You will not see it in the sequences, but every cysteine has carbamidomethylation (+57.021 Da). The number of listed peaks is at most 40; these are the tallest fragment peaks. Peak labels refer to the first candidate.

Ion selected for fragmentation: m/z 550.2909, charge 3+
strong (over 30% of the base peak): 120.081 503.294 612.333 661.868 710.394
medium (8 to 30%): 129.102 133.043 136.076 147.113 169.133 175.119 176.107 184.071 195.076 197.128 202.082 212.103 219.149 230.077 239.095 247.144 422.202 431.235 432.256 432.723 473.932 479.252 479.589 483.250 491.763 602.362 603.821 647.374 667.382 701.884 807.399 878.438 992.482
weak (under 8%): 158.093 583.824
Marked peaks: {"y1+": 175.119, "y8++": 491.763, "y10++": 583.824, "y11++": 612.333, "y12++": 661.868, "y13++": 710.394, "y13+++": 473.932, "b2+": 230.077, "y1-NH3+": 158.093, "y8-NH3++": 483.250, "y11-NH3++": 603.821, "y13-NH3++": 701.884, "a2+": 202.082, "PV-CO internal": 169.133, "PV internal": 197.128}
Plausible peptides:
#1 NDPVGAIHNAESLRR | very likely
Mods: none; Monoisotopic mass: 1647.8441 Da; Explained intensity: 46%; Bond coverage: 6 of 14; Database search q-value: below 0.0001; Species: Homo sapiens; Observed mass: 1647.851 Da; Order not shown by the fragments: N1-D2, A6-I7, H8-R14

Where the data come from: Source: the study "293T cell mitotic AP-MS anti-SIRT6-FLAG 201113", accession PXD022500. Derived from Homo sapiens. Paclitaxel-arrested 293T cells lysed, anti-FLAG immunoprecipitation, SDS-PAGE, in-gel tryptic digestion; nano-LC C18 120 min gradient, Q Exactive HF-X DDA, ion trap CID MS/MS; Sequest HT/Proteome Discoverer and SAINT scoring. Peptides were produced with trypsin as the protease. Fragmentation technique: HCD.